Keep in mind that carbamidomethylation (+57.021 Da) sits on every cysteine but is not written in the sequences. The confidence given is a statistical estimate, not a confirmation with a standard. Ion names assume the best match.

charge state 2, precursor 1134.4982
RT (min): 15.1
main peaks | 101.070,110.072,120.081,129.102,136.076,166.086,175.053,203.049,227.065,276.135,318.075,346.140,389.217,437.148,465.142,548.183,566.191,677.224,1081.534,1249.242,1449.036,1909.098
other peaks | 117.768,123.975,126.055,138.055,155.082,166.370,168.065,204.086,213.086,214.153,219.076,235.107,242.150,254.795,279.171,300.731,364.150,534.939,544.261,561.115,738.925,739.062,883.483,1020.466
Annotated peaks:
166.086	y1 +F
279.171	y2 +L
203.049	b1 +(+42.01)-C
318.075	b2 +D
465.142	b3 +F
566.191	b4 +T
389.217	y3-H2O
548.183	b4-H2O
677.224	b5-H2O
175.053	a1
437.148	a3
214.153	int(QL-CO)
242.150	int(QL)
276.135	int(FQ)
346.140	int(DFT-H2O)
364.150	int(DFT)
101.070	immonium Q
120.081	immonium F
Proposed peptide: (+42.01)-CDFTEDQTAEFKEAFQLF 0.90
Molecular formula: C102H142N22O35S
Monoisotopic mass: 2266.9729 Da
Share of listed intensity explained: 60%
Bonds covered: 6 of 17
Protein match: Myosin light polypeptide 6 (Myl6, Q60605)
Protein positions: 2-19
Observed mass: 2266.982 Da

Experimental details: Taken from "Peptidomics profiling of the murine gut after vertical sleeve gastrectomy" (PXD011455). The sample originates from Mus musculus. Recorded for this sample: extract: 80% acetonitrile supernatant, HLB solid phase extraction, reduced and alkylated peptides. No digest: the peptides were measured without adding a protease. MS used: Q Exactive.